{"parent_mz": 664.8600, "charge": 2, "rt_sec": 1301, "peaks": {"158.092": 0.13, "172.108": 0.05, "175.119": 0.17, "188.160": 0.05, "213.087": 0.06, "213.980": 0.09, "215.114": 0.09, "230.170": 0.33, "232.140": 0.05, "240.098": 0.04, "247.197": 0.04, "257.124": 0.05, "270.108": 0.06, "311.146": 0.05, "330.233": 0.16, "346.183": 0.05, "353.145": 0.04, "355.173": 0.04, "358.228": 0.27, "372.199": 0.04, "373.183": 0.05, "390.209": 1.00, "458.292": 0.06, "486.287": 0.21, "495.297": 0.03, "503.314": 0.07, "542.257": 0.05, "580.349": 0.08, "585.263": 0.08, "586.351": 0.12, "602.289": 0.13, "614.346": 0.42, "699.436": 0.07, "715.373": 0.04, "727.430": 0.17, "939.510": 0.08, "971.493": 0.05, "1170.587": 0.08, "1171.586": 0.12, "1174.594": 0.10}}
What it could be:
  (tmt)-QQQLPDGTGR 99%
Chemical formula: C52[13C]4H94N17[15N]O19
Calculated monoisotopic mass: 1327.7047 Da
Matched intensity: 80%
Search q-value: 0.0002
Protein match: Spectrin beta chain (Sptbn2, Q68FG2)
Location: 1821-1830
Protein's organism: Mus musculus
Precursor neutral mass: 1327.705 Da
Stretches of unproven order: P5-D6, G7-T8
Annotation:
175.119,y(1)
232.140,y(2)
390.209,y(4)
602.289,y(6)
715.373,y(7)
971.493,y(9)
358.228,b(1)
486.287,b(2)
614.346,b(3)
727.430,b(4)
939.510,b(6)
158.092,y(1)-17
215.114,y(2)-17
372.199,y(4)-18
373.183,y(4)-17
585.263,y(6)-17
330.233,a(1)
458.292,a(2)
586.351,a(3)
699.436,a(4)
213.087,int PD
257.124,int QQ
270.108,int PDG
230.170,tag ion

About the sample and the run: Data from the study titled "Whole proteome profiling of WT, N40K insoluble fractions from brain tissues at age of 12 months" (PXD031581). The sample comes from Mus musculus. Conditions of this sample: run type: fraction series; material: hippocampus; time: 12 months of age; extract: RIPA-insoluble fraction (8 M urea, 2% SDS); tmt mix: wild type and N40K transgenic; fraction: 25. The proteins had been digested by trypsin. Fragmentation was carried out by HCD, with Q Exactive HF as the instrument.